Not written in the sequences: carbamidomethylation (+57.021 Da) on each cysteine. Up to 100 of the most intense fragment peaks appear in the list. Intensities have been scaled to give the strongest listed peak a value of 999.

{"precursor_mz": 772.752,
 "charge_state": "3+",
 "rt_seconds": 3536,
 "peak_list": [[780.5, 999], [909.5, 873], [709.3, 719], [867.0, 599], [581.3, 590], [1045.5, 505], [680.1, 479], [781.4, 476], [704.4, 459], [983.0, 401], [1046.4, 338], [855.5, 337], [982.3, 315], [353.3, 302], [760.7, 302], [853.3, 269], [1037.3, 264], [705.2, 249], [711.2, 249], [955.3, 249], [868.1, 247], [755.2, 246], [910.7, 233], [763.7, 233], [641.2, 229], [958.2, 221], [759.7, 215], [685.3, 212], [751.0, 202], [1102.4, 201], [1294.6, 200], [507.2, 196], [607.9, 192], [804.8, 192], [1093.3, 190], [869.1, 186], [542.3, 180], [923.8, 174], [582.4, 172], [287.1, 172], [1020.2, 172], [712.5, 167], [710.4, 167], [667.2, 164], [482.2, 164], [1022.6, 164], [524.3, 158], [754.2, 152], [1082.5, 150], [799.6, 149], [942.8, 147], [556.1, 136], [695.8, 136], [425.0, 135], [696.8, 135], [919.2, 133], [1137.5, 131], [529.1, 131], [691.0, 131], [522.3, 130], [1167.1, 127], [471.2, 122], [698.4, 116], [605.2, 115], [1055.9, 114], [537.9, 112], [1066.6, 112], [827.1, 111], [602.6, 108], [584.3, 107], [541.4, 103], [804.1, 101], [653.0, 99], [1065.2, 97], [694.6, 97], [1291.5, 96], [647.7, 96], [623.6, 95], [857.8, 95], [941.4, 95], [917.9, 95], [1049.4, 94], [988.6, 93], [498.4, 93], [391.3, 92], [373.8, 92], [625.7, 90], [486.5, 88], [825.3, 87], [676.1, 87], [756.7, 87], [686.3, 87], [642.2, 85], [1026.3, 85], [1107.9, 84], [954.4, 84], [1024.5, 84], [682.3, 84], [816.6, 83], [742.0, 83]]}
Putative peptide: ILDELTLCK[+6.0201]SDLEAQVESLK[+6.0201]
Probability correct: 99%
Elemental formula: C87[13C]12H170N24O36S | Intensity explained: 42% | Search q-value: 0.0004 | Neutral mass: 2315.234 Da
Peak labels:
y3+	353.3
b4+	471.2
y4+	482.2
y5+	581.3
y5+ isotope	582.4
b5+	584.3
b11++	647.7
y12++	680.1
b6+	685.3
b6+ isotope	686.3
b12++	704.4
y6+	709.3
y6+ isotope	710.4
y7+	780.5
y7+ isotope	781.4
y14++	816.6
y15++	867.0
y8+	909.5
b16++	917.9
b17++	983.0
y9+	1022.6
y18++	1045.5
b19++	1082.5
y10+	1137.5
b11+	1294.6

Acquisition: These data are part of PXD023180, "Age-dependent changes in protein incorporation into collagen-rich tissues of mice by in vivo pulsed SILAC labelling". The sample comes from Mus musculus. Sample details: treatment: pulsed SILAC heavy lysine diet. The protease here was trypsin. Peptide fragmentation: CID. Fragment masses are of low resolution, good to about 0.5 m/z.